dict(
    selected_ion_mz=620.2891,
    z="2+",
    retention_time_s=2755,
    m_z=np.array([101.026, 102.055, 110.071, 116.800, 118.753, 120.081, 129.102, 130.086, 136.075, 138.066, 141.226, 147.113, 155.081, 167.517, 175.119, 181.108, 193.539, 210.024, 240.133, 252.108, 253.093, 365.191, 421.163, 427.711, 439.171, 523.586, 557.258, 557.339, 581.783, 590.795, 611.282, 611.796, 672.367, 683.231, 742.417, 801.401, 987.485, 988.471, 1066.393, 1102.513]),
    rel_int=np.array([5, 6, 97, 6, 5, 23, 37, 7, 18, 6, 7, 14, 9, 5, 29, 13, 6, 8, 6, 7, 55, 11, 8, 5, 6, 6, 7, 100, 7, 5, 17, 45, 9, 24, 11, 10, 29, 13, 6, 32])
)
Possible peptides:
* HDWEDPSVVR	99%
Chemical formula: C54H78N16O18
Theoretical neutral mass: 1238.5680 Da
Precursor mass error: -3.5 ppm
Share of listed intensity explained: 55%
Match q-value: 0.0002
Measured neutral mass: 1238.564 Da
Order taken from the database: P6-V9
Peak annotations: 102.06 E immonium, 110.07 H immonium, 175.12 y1, 253.09 b2, 421.16 b3-H2O, 439.17 b3, 557.34 y5, 611.28 precursor-H2O^2, 672.37 y6, 801.40 y7, 987.49 y8, 1102.51 y9

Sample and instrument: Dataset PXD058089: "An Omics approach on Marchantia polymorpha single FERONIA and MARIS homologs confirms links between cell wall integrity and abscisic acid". Source organism: Marchantia polymorpha. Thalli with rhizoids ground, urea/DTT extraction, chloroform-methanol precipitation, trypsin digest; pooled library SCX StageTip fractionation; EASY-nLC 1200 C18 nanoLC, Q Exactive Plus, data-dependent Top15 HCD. Recorded for this sample: run type: fraction series; material: thallus with rhizoids; pooled conditions: Tak-1, Tak-2, Mpfer-1, Mpmri-1; extract: strong cation exchange fractionation; fraction: SCX fraction 8. Enzymatic digestion was performed using trypsin. MS instrument: Q Exactive Plus | fragmentation: HCD.